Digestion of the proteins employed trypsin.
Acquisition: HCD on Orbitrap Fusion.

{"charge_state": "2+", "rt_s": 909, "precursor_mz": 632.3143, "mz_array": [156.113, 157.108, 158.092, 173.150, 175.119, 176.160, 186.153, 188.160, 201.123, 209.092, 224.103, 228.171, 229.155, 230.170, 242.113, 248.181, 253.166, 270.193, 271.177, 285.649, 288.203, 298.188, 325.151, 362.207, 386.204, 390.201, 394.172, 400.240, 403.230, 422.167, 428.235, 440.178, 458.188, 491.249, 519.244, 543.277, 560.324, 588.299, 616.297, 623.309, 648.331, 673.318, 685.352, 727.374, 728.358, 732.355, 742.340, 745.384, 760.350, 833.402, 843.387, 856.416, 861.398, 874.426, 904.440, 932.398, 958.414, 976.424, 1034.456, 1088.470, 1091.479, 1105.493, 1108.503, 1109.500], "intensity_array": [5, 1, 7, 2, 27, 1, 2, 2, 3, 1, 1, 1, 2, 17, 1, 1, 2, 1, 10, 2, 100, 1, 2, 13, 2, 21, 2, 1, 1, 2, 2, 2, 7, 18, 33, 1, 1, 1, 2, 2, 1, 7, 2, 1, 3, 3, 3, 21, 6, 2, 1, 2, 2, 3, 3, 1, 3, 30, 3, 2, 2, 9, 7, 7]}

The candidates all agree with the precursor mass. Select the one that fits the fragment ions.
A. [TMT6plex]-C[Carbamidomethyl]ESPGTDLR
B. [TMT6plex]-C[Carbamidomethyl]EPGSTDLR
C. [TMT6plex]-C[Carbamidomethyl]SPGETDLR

Choice B ([TMT6plex]-C[Carbamidomethyl]EPGSTDLR). In terms of matched b and y ions, the counts are 10 for A, 13 for B and 8 for C.

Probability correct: 0.99
Assigned peaks:
  157.108 y1-H2O
  158.092 y1-NH3
  175.119 y1
  224.103 internal PGS-H2O
  230.170 cleaved tag
  242.113 internal PGS
  270.193 y2-H2O
  271.177 y2-NH3
  288.203 y2
  362.207 a1
  386.204 y3-NH3
  390.201 b1
  403.230 y3
  458.188 internal PGSTD
  491.249 a2
  519.244 b2
  588.299 a3
  616.297 b3
  623.309 p-H2O 2+
  648.331 y6
  673.318 b4
  727.374 y7-H2O
  728.358 y7-NH3
  732.355 a5
  742.340 b5-H2O
  745.384 y7
  760.350 b5
  833.402 a6
  843.387 b6-H2O
  856.416 y8-H2O
  861.398 b6
  874.426 y8
  958.414 b7-H2O
  976.424 b7